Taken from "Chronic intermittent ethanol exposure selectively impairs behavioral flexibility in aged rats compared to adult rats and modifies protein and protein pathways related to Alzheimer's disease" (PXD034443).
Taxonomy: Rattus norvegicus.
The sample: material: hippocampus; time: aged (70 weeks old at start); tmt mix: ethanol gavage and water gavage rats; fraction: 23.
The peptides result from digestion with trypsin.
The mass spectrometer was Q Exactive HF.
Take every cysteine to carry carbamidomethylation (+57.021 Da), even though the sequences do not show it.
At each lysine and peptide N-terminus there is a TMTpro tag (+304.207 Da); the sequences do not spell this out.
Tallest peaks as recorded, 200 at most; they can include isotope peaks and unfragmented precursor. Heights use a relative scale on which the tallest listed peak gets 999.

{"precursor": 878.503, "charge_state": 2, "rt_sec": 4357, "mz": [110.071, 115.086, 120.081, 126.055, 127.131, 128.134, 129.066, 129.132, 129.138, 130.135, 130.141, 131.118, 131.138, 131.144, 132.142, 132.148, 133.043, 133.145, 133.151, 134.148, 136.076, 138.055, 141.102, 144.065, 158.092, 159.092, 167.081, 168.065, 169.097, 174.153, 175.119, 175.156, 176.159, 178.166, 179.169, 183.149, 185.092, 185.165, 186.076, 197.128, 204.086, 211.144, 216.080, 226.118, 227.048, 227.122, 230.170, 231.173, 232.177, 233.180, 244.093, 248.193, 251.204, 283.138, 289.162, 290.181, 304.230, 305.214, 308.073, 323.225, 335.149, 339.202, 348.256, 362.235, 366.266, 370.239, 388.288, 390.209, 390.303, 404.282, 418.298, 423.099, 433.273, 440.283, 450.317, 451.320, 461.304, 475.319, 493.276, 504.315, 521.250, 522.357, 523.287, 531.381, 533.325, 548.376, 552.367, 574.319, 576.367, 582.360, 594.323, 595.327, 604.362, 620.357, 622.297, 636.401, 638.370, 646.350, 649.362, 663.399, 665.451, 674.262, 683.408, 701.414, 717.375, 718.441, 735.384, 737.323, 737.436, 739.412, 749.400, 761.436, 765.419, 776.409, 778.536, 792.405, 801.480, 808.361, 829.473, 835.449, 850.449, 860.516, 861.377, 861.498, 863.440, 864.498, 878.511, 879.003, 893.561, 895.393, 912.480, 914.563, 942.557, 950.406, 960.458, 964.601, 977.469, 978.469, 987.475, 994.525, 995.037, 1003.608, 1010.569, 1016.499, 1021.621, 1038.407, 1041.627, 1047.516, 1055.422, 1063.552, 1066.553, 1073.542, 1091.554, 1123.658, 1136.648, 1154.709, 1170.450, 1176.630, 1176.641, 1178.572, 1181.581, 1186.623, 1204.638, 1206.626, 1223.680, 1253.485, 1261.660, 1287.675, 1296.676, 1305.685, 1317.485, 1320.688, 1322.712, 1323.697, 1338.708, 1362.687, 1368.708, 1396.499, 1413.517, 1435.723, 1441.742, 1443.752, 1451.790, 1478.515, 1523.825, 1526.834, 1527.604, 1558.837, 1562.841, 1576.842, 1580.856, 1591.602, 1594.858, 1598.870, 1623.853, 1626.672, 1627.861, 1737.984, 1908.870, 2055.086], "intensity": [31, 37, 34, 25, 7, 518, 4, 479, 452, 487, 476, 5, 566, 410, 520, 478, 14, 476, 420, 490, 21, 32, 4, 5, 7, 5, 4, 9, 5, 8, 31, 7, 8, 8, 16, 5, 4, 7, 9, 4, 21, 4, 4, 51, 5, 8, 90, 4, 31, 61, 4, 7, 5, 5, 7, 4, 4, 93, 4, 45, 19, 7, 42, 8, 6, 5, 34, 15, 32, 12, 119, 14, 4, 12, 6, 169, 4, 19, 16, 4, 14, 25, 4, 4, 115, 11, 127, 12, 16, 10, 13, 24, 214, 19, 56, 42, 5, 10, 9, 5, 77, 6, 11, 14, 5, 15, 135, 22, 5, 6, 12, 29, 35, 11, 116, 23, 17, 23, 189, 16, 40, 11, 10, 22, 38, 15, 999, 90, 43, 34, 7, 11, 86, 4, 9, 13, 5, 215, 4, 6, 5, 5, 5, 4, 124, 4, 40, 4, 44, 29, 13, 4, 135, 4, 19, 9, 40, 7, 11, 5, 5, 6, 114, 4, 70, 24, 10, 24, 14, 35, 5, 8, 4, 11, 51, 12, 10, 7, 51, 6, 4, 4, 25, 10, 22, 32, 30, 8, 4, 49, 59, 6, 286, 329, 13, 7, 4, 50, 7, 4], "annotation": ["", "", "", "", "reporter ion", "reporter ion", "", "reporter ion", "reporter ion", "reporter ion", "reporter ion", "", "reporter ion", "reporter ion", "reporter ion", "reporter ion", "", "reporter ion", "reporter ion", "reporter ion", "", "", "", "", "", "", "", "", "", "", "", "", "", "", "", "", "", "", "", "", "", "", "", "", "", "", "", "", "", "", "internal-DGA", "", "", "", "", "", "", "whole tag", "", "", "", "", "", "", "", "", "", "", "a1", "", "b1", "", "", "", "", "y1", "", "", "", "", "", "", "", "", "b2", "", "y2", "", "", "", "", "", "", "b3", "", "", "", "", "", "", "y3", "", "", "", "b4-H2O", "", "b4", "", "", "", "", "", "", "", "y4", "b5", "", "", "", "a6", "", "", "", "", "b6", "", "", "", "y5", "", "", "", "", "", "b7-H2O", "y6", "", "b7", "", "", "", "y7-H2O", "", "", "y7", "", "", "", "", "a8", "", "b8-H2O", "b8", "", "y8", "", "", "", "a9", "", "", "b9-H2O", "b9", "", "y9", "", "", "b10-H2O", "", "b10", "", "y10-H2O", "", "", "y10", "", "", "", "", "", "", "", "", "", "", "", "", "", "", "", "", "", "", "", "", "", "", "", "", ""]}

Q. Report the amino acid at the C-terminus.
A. K (lysine).

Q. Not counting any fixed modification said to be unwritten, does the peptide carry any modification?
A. No modification to report.

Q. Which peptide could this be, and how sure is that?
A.
- LDSDGADLLTK (99%)

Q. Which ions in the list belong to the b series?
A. b1, b2, b3, b4, b5, b6, b7, b8, b9 and b10.